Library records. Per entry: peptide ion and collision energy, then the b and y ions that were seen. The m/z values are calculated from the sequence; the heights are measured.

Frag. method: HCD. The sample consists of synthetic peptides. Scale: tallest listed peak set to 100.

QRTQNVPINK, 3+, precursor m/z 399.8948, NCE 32
147.113: 17% <y(1)> | 236.150: 19% <y(4)^2> | 257.640: 6% <b(4)^2> |
261.156: 88% <y(2)> | 285.167: 6% <b(2)> | 314.662: 10% <b(5)^2> |
364.196: 2% <b(6)^2> | 374.240: 20% <y(3)> | 386.215: 12% <b(3)> |
471.293: 100% <y(4)> | 514.273: 35% <b(4)> | 570.361: 3% <y(5)> |
628.316: 95% <b(5)> | 684.404: 2% <y(6)> | 727.385: 3% <b(6)>

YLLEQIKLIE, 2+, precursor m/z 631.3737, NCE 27
148.060: 33% <y(1)> | 261.145: 23% <y(2)> | 277.155: 100% <b(2)> |
374.229: 5% <y(3)> | 390.239: 12% <b(3)> | 444.763: 9% <b(7)^2> |
493.300: 8% <y(8)^2> | 502.324: 26% <y(4)> | 519.281: 10% <b(4)> |
615.408: 12% <y(5)> | 647.340: 7% <b(5)> | 743.466: 30% <y(6)> |
760.424: 20% <b(6)> | 872.509: 53% <y(7)> | 888.519: 14% <b(7)> |
985.593: 75% <y(8)> | 1001.603: 78% <b(8)> | 1098.677: 7% <y(9)> |
1114.687: 14% <b(9)>

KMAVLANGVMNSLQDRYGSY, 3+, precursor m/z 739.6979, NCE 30
182.081: 100% <y(1)> | 269.113: 25% <y(2)> | 326.135: 4% <y(3)> |
331.180: 7% <b(3)> | 364.710: 7% <b(7)^2> | 393.221: 19% <b(8)^2> |
430.248: 16% <b(4)> | 444.696: 5% <y(7)^2> | 489.198: 5% <y(4)> |
501.238: 5% <y(8)^2> | 543.332: 18% <b(5)> | 608.812: 25% <b(12)^2> |
614.369: 14% <b(6)> | 645.299: 19% <y(5)> | 728.412: 7% <b(7)> |
760.326: 47% <y(6)> | 785.434: 49% <b(8)> | 864.948: 10% <b(16)^2> |
884.502: 48% <b(9)> | 888.385: 89% <y(7)> | 946.479: 7% <b(17)^2> |
974.990: 9% <b(18)^2> | 1001.469: 34% <y(8)> | 1015.543: 23% <b(10)> |
1018.506: 15% <b(19)^2> | 1088.501: 20% <y(9)> | 1202.544: 26% <y(10)> |
1333.584: 10% <y(11)>